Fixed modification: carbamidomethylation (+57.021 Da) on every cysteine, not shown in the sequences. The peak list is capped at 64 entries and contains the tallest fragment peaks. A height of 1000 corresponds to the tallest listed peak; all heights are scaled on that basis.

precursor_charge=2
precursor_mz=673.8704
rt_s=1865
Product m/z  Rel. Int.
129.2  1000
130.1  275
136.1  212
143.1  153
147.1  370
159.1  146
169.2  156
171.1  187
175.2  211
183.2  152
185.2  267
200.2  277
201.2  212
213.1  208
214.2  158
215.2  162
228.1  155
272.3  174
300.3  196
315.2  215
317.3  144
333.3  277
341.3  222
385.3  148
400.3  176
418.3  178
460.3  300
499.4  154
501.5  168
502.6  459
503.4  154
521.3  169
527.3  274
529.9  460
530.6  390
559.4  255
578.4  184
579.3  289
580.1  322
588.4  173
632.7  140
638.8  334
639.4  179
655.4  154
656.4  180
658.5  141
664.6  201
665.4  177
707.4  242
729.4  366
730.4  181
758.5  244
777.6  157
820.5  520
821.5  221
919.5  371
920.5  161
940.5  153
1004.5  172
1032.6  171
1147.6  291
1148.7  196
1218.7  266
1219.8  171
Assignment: KADLVIECTGLK
Confidence: secure
Mods: only the fixed ones | Precursor mass error: -1.0 ppm | Explained intensity: 41% | Bond coverage: 10 of 11 | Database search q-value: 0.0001 | Protein's organism: Exaiptasia diaphana | Observed mass: 1345.726 Da
Assigned peaks:
mz,ion
129.2,y1-H2O
147.1,y1
183.2,b2-NH3
200.2,b2
300.3,y3-NH3
315.2,b3
317.3,y3
400.3,a4 or y4-H2O
418.3,y4
460.3,y8 2+
499.4,a5
527.3,b5
578.4,y5
707.4,y6
820.5,y7
821.5,y7 isotope
919.5,y8
920.5,y8 isotope
1032.6,y9
1147.6,y10
1148.7,y10 isotope
1218.7,y11
1219.8,y11 isotope

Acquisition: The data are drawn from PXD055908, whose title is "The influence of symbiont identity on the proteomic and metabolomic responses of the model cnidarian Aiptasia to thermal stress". The sample was sourced from Exaiptasia diaphana. The sample: material: host tissue fraction (symbionts removed). Peptides were generated by digestion with trypsin. Mass spectrometer Orbitrap Fusion Lumos, fragmentation HCD. Fragment masses are of low resolution, good to about 0.5 m/z.